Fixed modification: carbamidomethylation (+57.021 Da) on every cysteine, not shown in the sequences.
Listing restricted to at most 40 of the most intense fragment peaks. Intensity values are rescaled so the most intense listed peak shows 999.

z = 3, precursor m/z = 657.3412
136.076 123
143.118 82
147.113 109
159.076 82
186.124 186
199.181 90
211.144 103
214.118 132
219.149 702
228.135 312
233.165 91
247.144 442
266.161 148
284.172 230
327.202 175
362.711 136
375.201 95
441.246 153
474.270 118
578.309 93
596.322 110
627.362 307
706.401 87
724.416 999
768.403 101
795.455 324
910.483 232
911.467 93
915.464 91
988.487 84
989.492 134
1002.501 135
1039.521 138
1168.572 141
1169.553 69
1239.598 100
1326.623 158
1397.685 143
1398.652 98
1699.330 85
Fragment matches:
m/z 147.11: y1 +K
m/z 284.17: y2 +H
m/z 627.36: y5 +PFV
m/z 724.42: y6 +P
m/z 362.71: y6 2+
m/z 795.46: y7 +A
m/z 910.48: y8 +D
m/z 1039.52: y9 +E
m/z 1168.57: y10 +E
m/z 1239.60: y11 +A
m/z 1326.62: y12 +S
m/z 1397.69: y13 +A
m/z 247.14: b2 +VF
m/z 474.27: b4 +LN
m/z 266.16: y2-H2O
m/z 219.15: a2
m/z 159.08: internal-AS
m/z 186.12: internal-NV-CO
m/z 214.12: internal-NV
m/z 228.14: internal-LN
m/z 327.20: internal-LNV
m/z 375.20: internal-FLN
m/z 578.31: internal-PPFVH
Sequence: VFLNVASAEEDAPPFVHK
Estimated confidence: secure
Modified residues: none; Chemical formula: C91H136N22O27; Cleavages seen: 13 of 17; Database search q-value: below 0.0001; Measured neutral mass: 1969.002 Da

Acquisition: In terms of species, the sample is from Drosophila melanogaster. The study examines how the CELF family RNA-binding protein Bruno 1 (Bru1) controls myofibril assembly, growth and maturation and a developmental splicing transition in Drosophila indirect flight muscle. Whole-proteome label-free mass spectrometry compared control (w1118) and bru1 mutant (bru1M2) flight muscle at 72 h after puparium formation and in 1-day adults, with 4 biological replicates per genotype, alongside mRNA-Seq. Recorded for this sample: material: flight muscle. Digestion was done with trypsin. The measurements used Q Exactive HF as the mass spectrometer and HCD for fragmentation.